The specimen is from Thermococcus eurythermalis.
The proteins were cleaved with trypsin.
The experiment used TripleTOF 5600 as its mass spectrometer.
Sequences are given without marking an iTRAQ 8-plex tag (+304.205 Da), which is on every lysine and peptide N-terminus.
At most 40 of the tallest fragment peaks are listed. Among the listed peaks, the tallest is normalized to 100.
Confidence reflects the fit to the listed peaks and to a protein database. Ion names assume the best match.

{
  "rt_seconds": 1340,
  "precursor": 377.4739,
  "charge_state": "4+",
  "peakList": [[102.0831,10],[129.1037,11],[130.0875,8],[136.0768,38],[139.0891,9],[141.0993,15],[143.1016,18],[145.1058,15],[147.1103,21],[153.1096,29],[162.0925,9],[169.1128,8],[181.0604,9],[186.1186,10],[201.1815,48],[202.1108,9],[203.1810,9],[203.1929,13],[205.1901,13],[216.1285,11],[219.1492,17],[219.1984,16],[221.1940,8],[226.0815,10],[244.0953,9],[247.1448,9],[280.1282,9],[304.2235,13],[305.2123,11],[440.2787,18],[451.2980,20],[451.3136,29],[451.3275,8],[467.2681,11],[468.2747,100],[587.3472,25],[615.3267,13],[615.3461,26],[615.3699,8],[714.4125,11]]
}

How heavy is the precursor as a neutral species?
Multiplying (m/z − 1.00728) by 4 gives a neutral mass of 1505.866 Da.

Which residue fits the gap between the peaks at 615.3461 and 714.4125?
The spacing of 99.0664 matches valine (V), whose residue mass is 99.0684.

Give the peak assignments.
- y1 +K, 451.3136
- b1 +Y, 468.2747
- b2 +F, 615.3461
- b3 +V, 714.4125
- a1, 440.2787
- a2, 587.3472
- imm(Y), 136.0768
- cleaved tag, 305.2123

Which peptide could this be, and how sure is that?
#1 YFVENVK 0.99

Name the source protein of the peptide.
Phosphoenolpyruvate synthase (TEU_06000, A0A097QTV2), residues 51 to 57.

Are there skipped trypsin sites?
Missed cleavages: none.

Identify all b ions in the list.
b1, b2 and b3.